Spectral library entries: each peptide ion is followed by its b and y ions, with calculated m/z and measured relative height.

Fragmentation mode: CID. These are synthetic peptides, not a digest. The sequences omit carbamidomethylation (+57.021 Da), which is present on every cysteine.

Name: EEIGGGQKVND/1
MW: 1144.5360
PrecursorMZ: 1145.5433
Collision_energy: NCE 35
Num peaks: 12
429.1980 1 b4
475.2511 10 y4
603.3097 2 y5
660.3311 6 y6
671.2995 9 b7
717.3526 12 y7
774.3741 29 y8
799.3945 20 b8
887.4581 51 y9
898.4629 100 b9
1012.5058 72 b10
1016.5007 8 y10

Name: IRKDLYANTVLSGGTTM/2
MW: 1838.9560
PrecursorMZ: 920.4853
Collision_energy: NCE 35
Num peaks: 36
270.1924 1 b2
352.1537 4 y3
398.2874 6 b3
409.1751 4 y4
466.1966 8 y5
513.3143 18 b4
538.2984 1 b9^2
553.2286 17 y6
587.8326 7 b10^2
626.3984 22 b5
644.3746 7 b11^2
666.3127 36 y7
687.8906 10 b12^2
716.4014 8 b13^2
744.9121 15 b14^2
765.3811 12 y8
785.8927 11 y15^2
789.4617 38 b6
795.4359 31 b15^2
845.9598 51 b16^2
860.4988 35 b7
863.9432 7 y16^2
866.4288 10 y9
974.5418 25 b8
980.4717 4 y10
1051.5088 8 y11
1075.5895 17 b9
1174.6578 83 b10
1214.5721 4 y12
1287.7419 100 b11
1327.6562 4 y13
1374.7739 28 b12
1431.7954 10 b13
1488.8169 28 b14
1570.7781 4 y15
1589.8646 1 b15

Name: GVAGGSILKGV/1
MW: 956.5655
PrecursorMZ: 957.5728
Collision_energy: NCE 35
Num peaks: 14
285.1557 1 b4
303.2027 6 y3
342.1772 7 b5
416.2867 22 y4
429.2092 6 b6
529.3708 6 y5
542.2933 33 b7
616.4028 6 y6
655.3774 64 b8
673.4243 6 y7
730.4457 33 y8
783.4723 49 b9
801.4828 38 y9
840.4938 100 b10

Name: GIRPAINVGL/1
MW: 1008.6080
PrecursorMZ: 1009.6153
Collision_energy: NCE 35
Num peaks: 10
327.2139 80 b3
424.2667 10 b4
495.3038 90 b5
608.3879 30 b6
683.4086 100 y7
722.4308 90 b7
821.4992 50 b8
839.5098 50 y8
878.5207 100 b9
952.5938 20 y9

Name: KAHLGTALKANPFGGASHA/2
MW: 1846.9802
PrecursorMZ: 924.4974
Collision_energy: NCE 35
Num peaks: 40
314.1459 3 y3
337.1983 3 b3
442.2045 4 y5
450.2823 7 b4
496.3060 1 b10^2
499.2259 11 y6
507.3038 1 b5
528.7647 2 y11^2
585.3067 3 y12^2
608.3515 4 b6
620.8253 1 y13^2
646.2944 6 y7
675.3881 1 b13^2
679.3886 11 b7
703.8988 2 b14^2
732.4095 3 b15^2
743.3471 41 y8
756.4019 4 y16^2
767.9281 4 b16^2
792.4727 24 b8
811.4441 9 b17^2
824.9313 51 y17^2
857.3900 22 y9
860.4499 34 y18^2
879.9736 100 b18^2
928.4272 2 y10
991.6047 9 b10
1056.5221 16 y11
1105.6477 25 b11
1169.6062 14 y12
1202.7004 3 b12
1240.6433 12 y13
1341.6909 9 y14
1349.7688 6 b13
1398.7124 27 y15
1406.7903 5 b14
1463.8118 2 b15
1511.7965 10 y16
1534.8489 5 b16
1621.8809 6 b17

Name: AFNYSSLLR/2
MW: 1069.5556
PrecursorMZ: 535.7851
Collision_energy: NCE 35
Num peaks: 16
175.1190 6 y1
219.1128 22 b2
288.2030 12 y2
333.1557 19 b3
401.2871 15 y3
426.7323 24 y7^2
488.3191 29 y4
496.2191 30 b4
500.2665 9 y8^2
575.3511 74 y5
583.2511 8 b5
670.2831 3 b6
738.4145 49 y6
783.3672 4 b7
852.4574 100 y7
896.4512 7 b8

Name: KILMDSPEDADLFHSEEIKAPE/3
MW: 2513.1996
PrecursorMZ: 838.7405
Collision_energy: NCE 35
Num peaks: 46
242.1863 1 b2
245.1132 14 y2
316.1503 9 y3
355.2704 3 b3
444.2453 7 y4
451.7269 1 y8^2
486.3109 3 b4
520.2563 6 y9^2
557.3293 8 y5
593.7906 3 y10^2
601.3378 14 b5
608.2817 1 b11^2
650.3326 10 y11^2
664.8237 2 b12^2
686.3719 4 y6
688.3698 7 b6
707.8461 2 y12^2
738.3580 4 b13^2
743.3646 11 y13^2
785.4226 3 b7
800.8781 14 y14^2
806.8875 24 b14^2
815.4146 23 y7
850.4034 3 b15^2
865.3994 3 y15^2
902.4465 12 y8
914.4652 12 b8
914.9247 11 b16^2
957.4418 25 y17^2
979.4460 24 b17^2
1014.9553 28 y18^2
1029.4921 10 b9
1035.9880 40 b18^2
1039.5055 5 y9
1080.4755 14 y19^2
1100.5293 54 b10
1135.5541 100 b20^2
1137.0176 66 y20^2
1184.0804 2 b21^2
1186.5739 6 y10
1193.5596 43 y21^2
1215.5562 10 b11
1299.6580 2 y11
1328.6403 4 b12
1475.7086 4 b13
1612.7676 1 b14

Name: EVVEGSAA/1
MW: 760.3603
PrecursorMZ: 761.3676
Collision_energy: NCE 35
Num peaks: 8
229.1183 6 b2
328.1867 7 b3
434.1881 55 y5
457.2293 20 b4
514.2507 10 b5
533.2566 31 y6
601.2828 47 b6
672.3199 100 b7

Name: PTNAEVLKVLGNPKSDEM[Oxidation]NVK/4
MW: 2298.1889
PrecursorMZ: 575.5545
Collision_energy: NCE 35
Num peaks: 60
180.6157 1 y3^2
199.1077 5 b2
246.1812 1 y2
313.1506 4 b3
360.2242 2 y3
376.1682 1 y6^2
384.1878 3 b4
412.1959 2 y11^3
419.6842 2 y7^2
427.2425 1 b8^2
449.8906 3 y12^3
476.7767 6 b9^2
482.9134 21 y13^3
483.7317 7 y8^2
487.9523 9 b14^3
507.2596 10 y4
513.2303 12 b5
516.9630 5 b15^3
525.6118 15 y14^3
532.2581 20 y9^2
533.3188 12 b10^2
555.3053 15 b16^3
561.8295 28 b11^2
563.3065 19 y15^3
589.2795 6 y10^2
596.3292 29 y16^3
598.3195 6 b17^3
612.2988 15 b6
617.7902 29 y11^2
618.8510 18 b12^2
636.3021 13 y5
639.3434 8 y17^3
647.3313 6 b18^3
663.0225 9 y18^3
667.3774 9 b13^2
674.3323 41 y12^2
685.3456 11 b19^3
701.0368 100 y19^3
718.3684 7 b20^3
723.8665 41 y13^2
725.3828 21 b7
731.4248 4 b14^2
734.7194 97 y20^3
751.3291 10 y6
774.9409 4 b15^2
787.9140 26 y14^2
832.4543 2 b16^2
838.3611 30 y7
844.4560 14 y15^2
853.4778 4 b8
893.9902 4 y16^2
896.9756 1 b17^2
952.5462 2 b9
958.5115 7 y17^2
966.4561 2 y8
970.4933 3 b18^2
994.0301 1 y18^2
1027.5148 2 b19^2
1063.5088 2 y9
1065.6302 1 b10

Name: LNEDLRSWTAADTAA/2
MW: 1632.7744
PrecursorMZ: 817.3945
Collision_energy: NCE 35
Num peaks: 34
262.1397 1 y3
357.1768 4 b3
377.1667 7 y4
414.7141 4 b7^2
448.2038 4 y5
472.2038 7 b4
507.7538 3 b8^2
519.2409 6 y6
525.2542 3 y10^2
558.2776 3 b9^2
581.7962 6 y11^2
585.2878 10 b5
593.7962 4 b10^2
620.2886 23 y7
629.3148 13 b11^2
639.3097 3 y12^2
686.8282 42 b12^2
703.8309 7 y13^2
737.3521 100 b13^2
741.3890 32 b6
760.8524 16 y14^2
772.8706 84 b14^2
806.3679 9 y8
828.4210 4 b7
893.4000 9 y9
1014.5003 33 b8
1049.5011 13 y10
1115.5480 36 b9
1162.5851 12 y11
1186.5851 38 b10
1257.6222 42 b11
1277.6121 6 y12
1372.6492 17 b12
1406.6547 1 y13

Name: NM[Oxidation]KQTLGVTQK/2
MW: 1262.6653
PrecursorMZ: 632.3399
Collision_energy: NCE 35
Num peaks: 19
262.0856 21 b2
376.2191 64 y3
390.1806 7 b3
475.2875 14 y4
501.8008 43 y9^2
518.2391 21 b4
532.3090 79 y5
559.2872 14 b10^2
575.3184 100 y10^2
619.2868 14 b5
645.3930 29 y6
732.3709 21 b6
746.4407 86 y7
789.3923 7 b7
874.4993 100 y8
888.4608 50 b8
989.5084 21 b9
1002.5942 71 y9
1117.5670 14 b10

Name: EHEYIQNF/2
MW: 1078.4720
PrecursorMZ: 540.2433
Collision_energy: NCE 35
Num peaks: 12
166.0863 18 y1
280.1292 56 y2
396.1514 3 b3
400.6823 6 b6^2
408.1878 32 y3
457.7038 47 b7^2
475.7220 3 y7^2
521.2719 9 y4
559.2147 12 b4
672.2988 47 b5
800.3574 100 b6
914.4003 41 b7

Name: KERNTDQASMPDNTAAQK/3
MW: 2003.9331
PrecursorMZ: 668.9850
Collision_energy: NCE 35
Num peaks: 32
346.2085 1 y3
372.6854 5 b6^2
414.2459 3 b3
417.2456 2 y4
422.7116 32 y8^2
436.7147 4 b7^2
472.2332 9 b8^2
488.2318 6 y9^2
515.7493 17 b9^2
518.2933 2 y5
528.2889 3 b4
567.2664 4 y11^2
581.2695 72 b10^2
629.3365 2 b5
631.2957 4 y12^2
632.3362 7 y6
687.3093 4 b12^2
744.3635 12 b6
747.3632 5 y7
830.3732 3 b15^2
844.4159 100 y8
865.8918 4 b16^2
872.4221 2 b7
874.4050 4 y16^2
929.9210 9 b17^2
938.9263 7 y17^2
943.4592 3 b8
975.4564 10 y9
1030.4912 2 b9
1062.4884 8 y10
1133.5255 3 y11
1161.5317 9 b10

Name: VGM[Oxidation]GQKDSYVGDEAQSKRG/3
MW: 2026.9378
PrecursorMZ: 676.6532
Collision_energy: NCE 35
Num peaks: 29
323.6852 18 y6^2
360.2354 9 y3
388.2065 45 y7^2
445.7200 18 y8^2
447.2674 55 y4
474.2307 45 y9^2
489.2126 9 b5
523.7649 36 y10^2
575.3260 55 y5
605.2966 18 y11^2
617.3076 36 b6
627.2770 45 b12^2
646.3631 100 y6
648.8126 45 y12^2
691.7983 9 b13^2
706.3260 27 y13^2
770.3735 36 y14^2
775.4057 27 y7
819.3665 9 b8
834.8621 18 b16^2
862.9136 36 y16^2
890.4326 27 y8
936.4313 27 y17^2
947.4541 100 y9
964.9420 9 y18^2
982.4299 45 b9
1046.5225 18 y10
1081.4983 18 b10
1253.5466 18 b12